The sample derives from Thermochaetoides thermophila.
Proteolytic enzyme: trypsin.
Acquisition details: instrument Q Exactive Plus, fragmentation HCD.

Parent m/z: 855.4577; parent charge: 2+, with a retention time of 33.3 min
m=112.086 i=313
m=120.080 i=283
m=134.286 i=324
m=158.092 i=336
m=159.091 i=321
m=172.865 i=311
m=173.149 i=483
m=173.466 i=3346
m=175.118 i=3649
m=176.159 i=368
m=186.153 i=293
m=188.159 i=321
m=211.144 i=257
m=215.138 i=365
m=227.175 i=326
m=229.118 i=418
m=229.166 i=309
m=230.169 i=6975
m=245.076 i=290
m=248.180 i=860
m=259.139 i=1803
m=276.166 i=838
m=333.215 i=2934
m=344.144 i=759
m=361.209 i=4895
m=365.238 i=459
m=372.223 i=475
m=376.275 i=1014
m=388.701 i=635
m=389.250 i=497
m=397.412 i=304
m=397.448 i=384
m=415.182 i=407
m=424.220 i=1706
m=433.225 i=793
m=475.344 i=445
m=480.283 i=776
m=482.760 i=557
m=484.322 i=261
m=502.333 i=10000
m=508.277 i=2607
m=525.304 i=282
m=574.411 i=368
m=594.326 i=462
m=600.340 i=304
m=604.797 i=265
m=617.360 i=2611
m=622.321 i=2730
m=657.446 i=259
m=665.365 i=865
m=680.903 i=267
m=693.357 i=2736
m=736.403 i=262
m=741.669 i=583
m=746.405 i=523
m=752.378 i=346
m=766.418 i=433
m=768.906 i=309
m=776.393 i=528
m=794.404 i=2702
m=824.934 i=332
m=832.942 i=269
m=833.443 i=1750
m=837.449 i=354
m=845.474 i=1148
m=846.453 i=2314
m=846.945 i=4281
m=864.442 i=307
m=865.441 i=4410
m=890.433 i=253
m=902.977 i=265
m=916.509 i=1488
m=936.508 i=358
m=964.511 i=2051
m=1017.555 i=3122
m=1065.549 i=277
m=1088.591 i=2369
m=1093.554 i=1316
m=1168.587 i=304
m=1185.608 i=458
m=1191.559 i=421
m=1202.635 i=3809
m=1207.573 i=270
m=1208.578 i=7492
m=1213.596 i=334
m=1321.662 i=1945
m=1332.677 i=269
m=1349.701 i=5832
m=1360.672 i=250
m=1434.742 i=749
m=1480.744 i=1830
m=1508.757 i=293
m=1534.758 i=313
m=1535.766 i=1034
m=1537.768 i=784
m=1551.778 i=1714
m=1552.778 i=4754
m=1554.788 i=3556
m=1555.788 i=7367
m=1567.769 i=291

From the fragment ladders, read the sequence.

The precursor's neutral mass is 1708.901 Da, given m/z 855.4577 and charge 2+.

Beginning at water plus a proton (19.018), read the y ions from the C-terminus:
y1 175.118: +156.100 = R
y2 276.166: +101.048 = T
y3 389.250: +113.084 = L/I
y4 502.333: +113.083 = L/I
y5 617.360: +115.027 = D
y6 746.405: +129.045 = E
y7 845.474: +99.069 = V
y8 916.509: +71.035 = A
y9 1017.555: +101.046 = T
y10 1088.591: +71.036 = A
y11 1202.635: +114.044 = N
y12 1349.701: +147.066 = F
Going from the last y ion to the whole peptide (MH+): 360.21 = M with the terminal +229.16

b series from the N-terminal end, starting value H+ (1.007):
b1 361.209: +360.202 = M with the terminal +229.16
b2 508.277: +147.068 = F
b3 622.321: +114.044 = N
b4 693.357: +71.036 = A
b5 794.404: +101.047 = T
b6 865.441: +71.037 = A
b7 964.511: +99.070 = V
b8 1093.554: +129.043 = E
b9 1208.578: +115.024 = D
b10 1321.662: +113.084 = L/I
b11 1434.742: +113.080 = L/I
From the last b ion to the whole peptide (MH+, less water): 257.16 = a gap that fits R + T (order open)

Calculated mass 1708.902 Da; matched peptide (+229.16)-MFNATAVEDLITR. The masses do not tell L from I, so that choice is not read from the ladders.

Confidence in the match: 0.99
Identified fragments:
y1 +R 175.118
y2 +T 276.166
y3 +I 389.250
y4 +L 502.333
y5 +D 617.360
y6 +E 746.405
y7 +V 845.474
y8 +A 916.509
y9 +T 1017.555
y10 +A 1088.591
y11 +N 1202.635
y12 +F 1349.701
b1 +(+229.16)-M 361.209
b2 +F 508.277
b3 +N 622.321
b4 +A 693.357
b5 +T 794.404
b6 +A 865.441
b7 +V 964.511
b8 +E 1093.554
b9 +D 1208.578
b10 +L 1321.662
b11 +I 1434.742
y1-17 158.092
y2-17 259.139
y3-17 372.223
y4-18 484.322
y11-17 1185.608
y12-17 1332.677
b5-18 776.393
b9-17 1191.559
a1 333.215
a2 480.283
a3 594.326
a4 665.365
a6 837.449
a7 936.508
a8 1065.549
parent-18^2 846.453
parent-17^2 846.945
IT internal 215.138
LI internal 227.175
VE internal 229.118
ED internal 245.076
VED internal 344.144
AVED internal 415.182
imm R-17 112.086
imm F 120.080
cleaved tag 230.169